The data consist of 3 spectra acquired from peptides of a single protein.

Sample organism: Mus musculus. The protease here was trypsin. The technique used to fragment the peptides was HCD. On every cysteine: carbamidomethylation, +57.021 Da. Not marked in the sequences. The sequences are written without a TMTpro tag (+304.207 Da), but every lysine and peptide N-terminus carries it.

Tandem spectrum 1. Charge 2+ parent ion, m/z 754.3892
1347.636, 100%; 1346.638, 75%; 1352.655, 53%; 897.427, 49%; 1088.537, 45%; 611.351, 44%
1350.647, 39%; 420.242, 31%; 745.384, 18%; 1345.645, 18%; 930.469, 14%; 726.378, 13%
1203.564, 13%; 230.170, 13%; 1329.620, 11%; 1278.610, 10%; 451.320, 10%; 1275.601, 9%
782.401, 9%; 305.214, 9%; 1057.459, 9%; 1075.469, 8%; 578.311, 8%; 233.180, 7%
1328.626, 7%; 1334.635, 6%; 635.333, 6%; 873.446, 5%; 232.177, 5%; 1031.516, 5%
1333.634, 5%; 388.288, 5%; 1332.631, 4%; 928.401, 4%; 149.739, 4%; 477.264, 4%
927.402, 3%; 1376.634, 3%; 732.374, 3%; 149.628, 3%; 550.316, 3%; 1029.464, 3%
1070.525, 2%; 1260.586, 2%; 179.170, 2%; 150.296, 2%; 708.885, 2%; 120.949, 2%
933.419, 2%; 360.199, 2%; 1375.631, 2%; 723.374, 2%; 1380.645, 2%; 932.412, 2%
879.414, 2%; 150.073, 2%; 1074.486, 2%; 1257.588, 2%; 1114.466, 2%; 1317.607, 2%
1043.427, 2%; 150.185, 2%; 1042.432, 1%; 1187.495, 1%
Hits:
1. DGTGFDCK	0.99
Peak labels: 897.427 -> b6; 1088.537 -> y7; 611.351 -> y2; 420.242 -> b1; 745.384 -> precursor-H2O 2+; 930.469 -> y5; 726.378 -> y3; 451.320 -> y1; 782.401 -> b5; 305.214 -> cleaved tag; 1057.459 -> b7; 578.311 -> b3; 635.333 -> b4; 873.446 -> y4; 1031.516 -> y6; 477.264 -> b2; 550.316 -> a3; 1029.464 -> a7; 1070.525 -> y7-H2O; 879.414 -> b6-H2O

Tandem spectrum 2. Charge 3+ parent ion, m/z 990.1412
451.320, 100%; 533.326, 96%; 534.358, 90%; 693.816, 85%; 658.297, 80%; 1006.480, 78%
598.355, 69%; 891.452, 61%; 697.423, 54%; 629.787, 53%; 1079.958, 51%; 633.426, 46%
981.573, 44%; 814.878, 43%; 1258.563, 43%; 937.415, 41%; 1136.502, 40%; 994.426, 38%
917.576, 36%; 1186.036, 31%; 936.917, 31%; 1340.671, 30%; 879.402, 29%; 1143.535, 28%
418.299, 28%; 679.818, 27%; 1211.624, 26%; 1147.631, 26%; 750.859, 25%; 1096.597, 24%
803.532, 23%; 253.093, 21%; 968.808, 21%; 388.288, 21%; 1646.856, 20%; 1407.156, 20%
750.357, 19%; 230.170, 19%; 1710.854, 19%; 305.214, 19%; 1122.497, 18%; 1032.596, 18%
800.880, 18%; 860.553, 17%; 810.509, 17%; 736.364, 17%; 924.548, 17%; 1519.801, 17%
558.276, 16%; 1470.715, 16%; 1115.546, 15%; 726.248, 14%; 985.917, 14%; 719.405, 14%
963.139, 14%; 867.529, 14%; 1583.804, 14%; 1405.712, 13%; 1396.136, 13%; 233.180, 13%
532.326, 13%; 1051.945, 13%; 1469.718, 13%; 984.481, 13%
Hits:
1. LDWGDDHDGALEEDDGGGLVM[Oxidation]K	0.99
Peak labels: 451.320 -> y1; 533.326 -> b2; 534.358 -> y2-CH4SO; 693.816 -> b10 2+; 658.297 -> b9 2+; 1006.480 -> b6; 598.355 -> y2; 891.452 -> b5; 697.423 -> y3; 629.787 -> b8 2+; 1079.958 -> b18 2+; 633.426 -> y3-CH4SO; 981.573 -> y7; 814.878 -> b12 2+; 1258.563 -> b8; 937.415 -> b14 2+ isotope; 1136.502 -> b19 2+; 994.426 -> b15 2+; 917.576 -> y7-CH4SO; 1186.036 -> b20 2+; 936.917 -> b14 2+; 1340.671 -> y10; 879.402 -> b13 2+; 1143.535 -> b7; 418.299 -> b1; 1211.624 -> y9; 1147.631 -> y9-CH4SO; 750.859 -> b11 2+ isotope; 1096.597 -> y8; 803.532 -> y5-CH4SO; 253.093 -> int(DH); 968.808 -> precursor-CH4SO 3+; 1646.856 -> y14-CH4SO; 750.357 -> b11 2+; 1710.854 -> y14; 305.214 -> cleaved tag; 1032.596 -> y8-CH4SO; 860.553 -> y6-CH4SO; 810.509 -> y4; 924.548 -> y6; 1470.715 -> y11 isotope; 1115.546 -> a7; 719.405 -> b3; 867.529 -> y5; 1405.712 -> y11-CH4SO; 1469.718 -> y11

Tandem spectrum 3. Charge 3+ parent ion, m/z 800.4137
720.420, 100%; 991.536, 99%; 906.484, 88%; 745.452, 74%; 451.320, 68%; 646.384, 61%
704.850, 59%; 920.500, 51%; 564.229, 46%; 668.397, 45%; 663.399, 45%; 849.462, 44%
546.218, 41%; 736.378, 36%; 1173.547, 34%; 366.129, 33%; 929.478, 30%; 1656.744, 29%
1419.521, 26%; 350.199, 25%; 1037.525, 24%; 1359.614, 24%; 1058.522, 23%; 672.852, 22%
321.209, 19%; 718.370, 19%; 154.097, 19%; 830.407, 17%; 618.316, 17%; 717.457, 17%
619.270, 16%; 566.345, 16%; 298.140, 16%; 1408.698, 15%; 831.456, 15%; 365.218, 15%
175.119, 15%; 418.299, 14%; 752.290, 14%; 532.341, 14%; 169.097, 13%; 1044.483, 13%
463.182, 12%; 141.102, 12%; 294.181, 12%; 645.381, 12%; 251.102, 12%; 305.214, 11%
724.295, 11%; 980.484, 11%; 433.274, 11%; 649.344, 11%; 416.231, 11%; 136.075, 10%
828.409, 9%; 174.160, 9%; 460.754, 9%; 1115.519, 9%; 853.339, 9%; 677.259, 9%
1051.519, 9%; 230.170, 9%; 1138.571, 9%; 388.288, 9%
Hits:
1. QSESIAAPPVASEDM[Oxidation]DK	0.99
Peak labels: 991.536 -> b7; 451.320 -> y1; 704.850 -> y10 2+; 920.500 -> b6; 849.462 -> b5; 736.378 -> b4; 672.852 -> y10-CH4SO 2+; 718.370 -> b4-H2O; 566.345 -> y2; 1408.698 -> y10; 831.456 -> b5-H2O; 365.218 -> int(APPV); 1044.483 -> y6; 294.181 -> int(PPV); 305.214 -> cleaved tag; 980.484 -> y6-CH4SO; 433.274 -> b1; 649.344 -> b3; 828.409 -> y4; 1115.519 -> y7; 1051.519 -> y7-CH4SO

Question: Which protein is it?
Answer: DmX-like protein 2 (Dmxl2, Q8BPN8).